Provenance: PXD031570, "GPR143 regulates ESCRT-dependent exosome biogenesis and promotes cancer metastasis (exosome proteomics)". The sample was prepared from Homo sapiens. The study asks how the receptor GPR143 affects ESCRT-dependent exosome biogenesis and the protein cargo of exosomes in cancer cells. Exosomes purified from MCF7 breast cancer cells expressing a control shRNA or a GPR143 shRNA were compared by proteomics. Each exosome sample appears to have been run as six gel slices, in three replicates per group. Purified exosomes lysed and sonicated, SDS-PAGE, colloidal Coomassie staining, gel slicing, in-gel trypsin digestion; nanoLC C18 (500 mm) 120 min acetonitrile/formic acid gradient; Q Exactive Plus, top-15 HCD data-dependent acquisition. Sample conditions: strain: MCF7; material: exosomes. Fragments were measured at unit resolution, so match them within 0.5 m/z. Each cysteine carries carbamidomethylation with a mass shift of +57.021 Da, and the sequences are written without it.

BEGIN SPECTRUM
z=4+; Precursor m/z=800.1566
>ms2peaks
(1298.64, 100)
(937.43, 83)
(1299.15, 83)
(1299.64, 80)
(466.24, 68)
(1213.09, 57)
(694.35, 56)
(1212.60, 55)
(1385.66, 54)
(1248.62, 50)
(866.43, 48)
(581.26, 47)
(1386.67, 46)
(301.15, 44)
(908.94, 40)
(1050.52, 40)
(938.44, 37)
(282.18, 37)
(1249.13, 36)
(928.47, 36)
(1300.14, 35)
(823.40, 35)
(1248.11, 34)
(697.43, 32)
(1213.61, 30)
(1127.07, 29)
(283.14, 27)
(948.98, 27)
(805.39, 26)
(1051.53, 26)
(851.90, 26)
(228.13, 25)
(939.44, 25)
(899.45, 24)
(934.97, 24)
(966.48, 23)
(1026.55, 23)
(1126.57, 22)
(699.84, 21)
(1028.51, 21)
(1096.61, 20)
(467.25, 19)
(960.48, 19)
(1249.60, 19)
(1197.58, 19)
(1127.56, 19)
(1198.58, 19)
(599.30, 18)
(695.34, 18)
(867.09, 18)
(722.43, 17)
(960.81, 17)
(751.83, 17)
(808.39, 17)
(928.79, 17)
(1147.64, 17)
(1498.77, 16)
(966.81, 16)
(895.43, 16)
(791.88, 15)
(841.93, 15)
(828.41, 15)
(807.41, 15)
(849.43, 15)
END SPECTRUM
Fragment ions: none
Proposed sequence: no peptide assigned
Precursor neutral mass: 3196.597 Da